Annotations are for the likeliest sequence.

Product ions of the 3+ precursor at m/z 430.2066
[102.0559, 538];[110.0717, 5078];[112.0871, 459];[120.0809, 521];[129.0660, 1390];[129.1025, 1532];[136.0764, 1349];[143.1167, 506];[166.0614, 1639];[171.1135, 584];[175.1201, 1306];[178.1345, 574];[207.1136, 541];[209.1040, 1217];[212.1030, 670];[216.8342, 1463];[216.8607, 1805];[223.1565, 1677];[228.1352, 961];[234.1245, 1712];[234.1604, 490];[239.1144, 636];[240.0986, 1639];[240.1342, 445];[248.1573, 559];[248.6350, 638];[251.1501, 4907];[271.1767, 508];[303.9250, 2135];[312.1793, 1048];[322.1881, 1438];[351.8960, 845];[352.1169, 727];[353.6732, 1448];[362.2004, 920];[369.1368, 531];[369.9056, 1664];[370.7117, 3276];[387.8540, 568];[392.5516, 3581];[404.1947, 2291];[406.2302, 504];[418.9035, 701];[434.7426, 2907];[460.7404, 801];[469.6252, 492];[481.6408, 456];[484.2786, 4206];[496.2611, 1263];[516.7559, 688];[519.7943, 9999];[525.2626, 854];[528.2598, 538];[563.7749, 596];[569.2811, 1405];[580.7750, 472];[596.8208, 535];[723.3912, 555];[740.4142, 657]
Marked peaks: y1 at 175.1201, y2 at 312.1793, y4 at 569.2811, y5 2+ at 353.6732, y6 2+ at 404.1947, y7 2+ at 460.7404, y8 2+ at 525.2626, b2 at 240.0986, b3 at 369.1368, y9-NH3 2+ at 580.7750, b3-NH3 at 352.1169, a2 at 212.1030, E immonium at 102.0559, H immonium at 110.0717, R-NH3 immonium at 112.0871
Putative IDs:
  (pyro)-QQELTHQEHR	near certain, 99%
PTMs: cyclisation to pyroglutamate on the N-terminus
Molecular formula: C53H81N19O19
Calculated mass: 1287.5956 Da
Bonds covered: 7 of 9
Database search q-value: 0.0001
Protein match: Vinculin (Vcl, Q64727)
Residues: 179-188
Precursor neutral mass: 1287.598 Da
Order taken from the database: Q1-Q2, Q7-E8

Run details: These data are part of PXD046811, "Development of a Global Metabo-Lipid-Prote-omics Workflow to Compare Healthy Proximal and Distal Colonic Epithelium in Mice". Sample species: Mus musculus. Recorded for this sample: genotype: wild type; health: healthy. Digestion protease: trypsin. The spectra come from Q Exactive HF-X, and fragmentation was by HCD.